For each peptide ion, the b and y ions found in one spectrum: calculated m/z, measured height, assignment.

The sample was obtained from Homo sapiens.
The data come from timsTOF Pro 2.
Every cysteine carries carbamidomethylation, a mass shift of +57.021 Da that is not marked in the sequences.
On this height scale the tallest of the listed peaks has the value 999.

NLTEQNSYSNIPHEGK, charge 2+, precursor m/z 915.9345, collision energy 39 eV
329.182 [390] "b3"
333.177 [399] "y3"
458.225 [303] "b4"
470.236 [353] "y4"
567.289 [999] "y5"
586.283 [90] "b5"
680.373 [207] "y6"
700.326 [300] "b6"
794.416 [152] "y7"
881.448 [198] "y8"
1037.453 [281] "b9"
1131.543 [155] "y10"
1245.586 [62] "y11"
1264.580 [136] "b11"
1373.644 [244] "y12"

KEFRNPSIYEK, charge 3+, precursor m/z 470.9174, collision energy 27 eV
258.145 [287] "b2"
276.155 [287] "y2"
338.182 [498] "b5++"
386.709 [507] "b6++"
405.213 [383] "b3"
430.225 [322] "b7++"
439.219 [335] "y3"
486.767 [329] "b8++"
503.769 [409] "y8++"
552.303 [300] "y4"
561.314 [354] "b4"
577.304 [482] "y9++"
632.820 [377] "b10++"
639.335 [329] "y5"
641.825 [999] "y10++"
675.357 [619] "b5"
736.388 [402] "y6"
772.410 [345] "b6"
859.442 [223] "b7"
972.526 [207] "b8"

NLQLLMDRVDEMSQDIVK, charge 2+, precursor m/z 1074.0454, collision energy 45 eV
356.193 [801] "b3"
359.265 [930] "y3"
469.277 [370] "b4"
689.383 [999] "y6"
820.423 [474] "y7"
828.428 [181] "b7"
949.466 [500] "y8"
984.530 [663] "b8"
1064.493 [198] "y9"
1198.625 [551] "b10"